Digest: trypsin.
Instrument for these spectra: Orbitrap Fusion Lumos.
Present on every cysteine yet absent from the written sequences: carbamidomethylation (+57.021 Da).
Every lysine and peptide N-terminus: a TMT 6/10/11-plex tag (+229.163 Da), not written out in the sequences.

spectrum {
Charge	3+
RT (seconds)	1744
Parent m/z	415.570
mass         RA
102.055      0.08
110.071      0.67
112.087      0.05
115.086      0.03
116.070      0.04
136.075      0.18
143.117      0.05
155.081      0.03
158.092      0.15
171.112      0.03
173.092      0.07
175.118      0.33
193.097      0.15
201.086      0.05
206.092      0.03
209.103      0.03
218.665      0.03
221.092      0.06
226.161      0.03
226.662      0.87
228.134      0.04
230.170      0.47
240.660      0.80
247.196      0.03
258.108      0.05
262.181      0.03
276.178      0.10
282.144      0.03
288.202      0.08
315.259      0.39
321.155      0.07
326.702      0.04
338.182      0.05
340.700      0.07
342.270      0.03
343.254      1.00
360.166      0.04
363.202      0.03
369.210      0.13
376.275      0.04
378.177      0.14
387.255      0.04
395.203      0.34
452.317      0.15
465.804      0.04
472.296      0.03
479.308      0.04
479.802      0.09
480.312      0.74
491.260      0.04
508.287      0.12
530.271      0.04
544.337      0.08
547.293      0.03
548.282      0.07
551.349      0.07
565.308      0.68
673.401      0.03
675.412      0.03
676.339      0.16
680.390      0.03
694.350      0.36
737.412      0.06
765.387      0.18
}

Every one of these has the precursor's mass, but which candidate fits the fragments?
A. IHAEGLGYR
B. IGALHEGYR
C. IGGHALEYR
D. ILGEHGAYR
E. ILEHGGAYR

IHAEGLGYR, listed as A. Matched b and y ions: 16 for A, 4 for B, 3 for C, 3 for D and 3 for E.

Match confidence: 99%
Peak assignments: y1 175.118, y2 338.182, y3 395.203, y4 508.287, y5 565.308, y6 694.350, y7 765.387, b1 343.254, b2 480.312, b2^2 240.660, b3 551.349, b3^2 276.178, b4 680.390, b4^2 340.700, b5 737.412, b5^2 369.210, y1-17 158.092, y2-17 321.155, y3-17 378.177, y4-17 491.260, y5-17 548.282, y6-18 676.339, a1 315.259, a2 452.317, int(GL-28) 143.117, int(GL) 171.112, int(AE-28) 173.092, int(GY-28) 193.097, int(AE) 201.086, int(HA) 209.103, int(GY) 221.092, int(GLG) 228.134, int(AEG) 258.108, immonium E 102.055, immonium H 110.071, immonium R-17 112.087, immonium Y 136.075, tag ion 230.170